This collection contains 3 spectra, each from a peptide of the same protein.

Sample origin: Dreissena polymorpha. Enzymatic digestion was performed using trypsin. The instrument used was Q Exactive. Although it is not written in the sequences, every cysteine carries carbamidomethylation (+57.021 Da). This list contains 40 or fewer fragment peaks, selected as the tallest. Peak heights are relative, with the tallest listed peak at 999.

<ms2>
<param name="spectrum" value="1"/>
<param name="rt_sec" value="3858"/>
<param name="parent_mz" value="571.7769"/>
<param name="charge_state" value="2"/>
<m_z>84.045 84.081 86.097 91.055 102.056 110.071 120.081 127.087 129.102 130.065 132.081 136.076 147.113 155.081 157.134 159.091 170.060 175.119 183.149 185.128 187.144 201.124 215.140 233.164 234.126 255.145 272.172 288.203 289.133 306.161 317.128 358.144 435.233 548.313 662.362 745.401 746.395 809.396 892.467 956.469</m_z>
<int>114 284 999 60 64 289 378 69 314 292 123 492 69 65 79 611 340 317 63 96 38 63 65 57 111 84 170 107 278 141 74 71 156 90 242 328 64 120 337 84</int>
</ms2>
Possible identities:
#1 WFM[Oxidation]NLYPR (confidence 99%)
Marked peaks:
| m/z | ion |
|---|---|
| 86.097 | imm(L/I) |
| 159.091 | imm(W) |
| 136.076 | imm(Y) |
| 120.081 | imm(F) |
| 892.467 | y7-CH4SO |
| 745.401 | y6-CH4SO |
| 175.119 | y1 |
| 662.362 | y5 |
| 272.172 | y2 |
| 435.233 | y3 |
| 306.161 | a2 |
| 809.396 | y6 |
| 548.313 | y4 |
| 956.469 | y7 |
| 255.145 | y2-NH3 |

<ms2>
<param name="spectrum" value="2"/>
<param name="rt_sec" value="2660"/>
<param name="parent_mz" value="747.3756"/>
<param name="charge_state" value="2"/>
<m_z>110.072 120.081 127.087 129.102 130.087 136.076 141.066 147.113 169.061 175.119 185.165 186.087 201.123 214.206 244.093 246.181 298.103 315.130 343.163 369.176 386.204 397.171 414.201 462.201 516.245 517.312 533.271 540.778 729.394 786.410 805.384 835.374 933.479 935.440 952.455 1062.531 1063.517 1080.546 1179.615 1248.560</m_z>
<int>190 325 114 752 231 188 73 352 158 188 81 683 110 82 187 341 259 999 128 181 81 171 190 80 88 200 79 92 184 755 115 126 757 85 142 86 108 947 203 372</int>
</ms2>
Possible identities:
#1 ANEVFFGPDRDVK (confidence 99%)
Marked peaks:
| m/z | ion |
|---|---|
| 315.130 | b3 |
| 1080.546 | y9 |
| 933.479 | y8 |
| 786.410 | y7 |
| 129.102 | y1-H2O |
| 186.087 | b2 |
| 1248.560 | b11 |
| 147.113 | y1 |
| 246.181 | y2 |
| 120.081 | imm(F) |
| 298.103 | b3-NH3 |
| 130.087 | y1-NH3 |
| 1179.615 | y10 |
| 517.312 | y4 |
| 414.201 | b4 |
| 244.093 | internal-NE |
| 729.394 | y6 |
| 397.171 | b4-NH3 |
| 169.061 | b2-NH3 |
| 343.163 | internal-NEV |
| 1063.517 | y9-NH3 |
| 540.778 | y9^2 |
| 1062.531 | y9-H2O |
| 386.204 | a4 |

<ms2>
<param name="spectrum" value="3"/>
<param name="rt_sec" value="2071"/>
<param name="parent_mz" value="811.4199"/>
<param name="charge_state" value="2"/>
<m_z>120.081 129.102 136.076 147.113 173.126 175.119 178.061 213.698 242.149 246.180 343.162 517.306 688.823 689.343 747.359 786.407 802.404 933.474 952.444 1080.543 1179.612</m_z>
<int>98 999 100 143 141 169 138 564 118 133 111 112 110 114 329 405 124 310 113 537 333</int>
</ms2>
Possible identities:
#1 KANEVFFGPDRDVK (confidence 99%)
Marked peaks:
| m/z | ion |
|---|---|
| 129.102 | y1-H2O |
| 1080.543 | y9 |
| 786.407 | y7 |
| 1179.612 | y10 |
| 933.474 | y8 |
| 147.113 | y1 |
| 246.180 | y2 |
| 802.404 | precursor-H2O^2 |
| 517.306 | y4 |
| 343.162 | internal-NEV |
| 688.823 | b12^2 |
| 120.081 | imm(F) |

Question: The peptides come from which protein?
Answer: Uncharacterized protein (DPMN_044579, A0A9D4HYY8).

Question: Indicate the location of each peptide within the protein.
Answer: KANEVFFGPDRDVK (67-80), ANEVFFGPDRDVK (68-80), WFMNLYPR (104-111).

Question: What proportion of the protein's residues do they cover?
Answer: Coverage by residue: 22 of 169 (13%).